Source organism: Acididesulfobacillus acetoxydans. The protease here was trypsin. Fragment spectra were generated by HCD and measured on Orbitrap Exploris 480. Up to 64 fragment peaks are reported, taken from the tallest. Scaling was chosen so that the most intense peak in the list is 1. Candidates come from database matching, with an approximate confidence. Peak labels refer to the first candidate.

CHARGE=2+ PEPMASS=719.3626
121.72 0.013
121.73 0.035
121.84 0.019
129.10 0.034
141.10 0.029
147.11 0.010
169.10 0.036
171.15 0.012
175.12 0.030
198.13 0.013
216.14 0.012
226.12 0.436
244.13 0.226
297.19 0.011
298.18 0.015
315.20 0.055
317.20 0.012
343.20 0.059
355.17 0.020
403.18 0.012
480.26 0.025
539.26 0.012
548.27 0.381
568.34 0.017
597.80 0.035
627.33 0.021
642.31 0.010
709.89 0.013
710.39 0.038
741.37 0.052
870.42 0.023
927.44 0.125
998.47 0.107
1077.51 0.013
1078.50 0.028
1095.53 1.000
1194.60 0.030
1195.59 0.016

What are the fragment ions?
- y1, 175.12
- y3, 317.20
- y4, 480.26
- y5, 627.33
- y6, 741.37
- y7, 870.42
- y8, 927.44
- y9, 998.47
- y10, 1095.53
- y10^2, 548.27
- y11, 1194.60
- y11^2, 597.80
- b3, 244.13
- b4, 343.20
- y10-H2O, 1077.51
- y10-NH3, 1078.50
- y10-H2O^2, 539.26
- b3-H2O, 226.12
- a3, 216.14
- a4, 315.20
- internal-PA-CO, 141.10
- internal-PA, 169.10
- internal-PAGE, 355.17

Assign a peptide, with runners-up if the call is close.
  GSVVPAGENFYAAR (0.99)

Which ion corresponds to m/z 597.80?
The ion observed at m/z 597.80 is y11^2. It represents the last 11 residues (VPAGENFYAAR), charge 2+.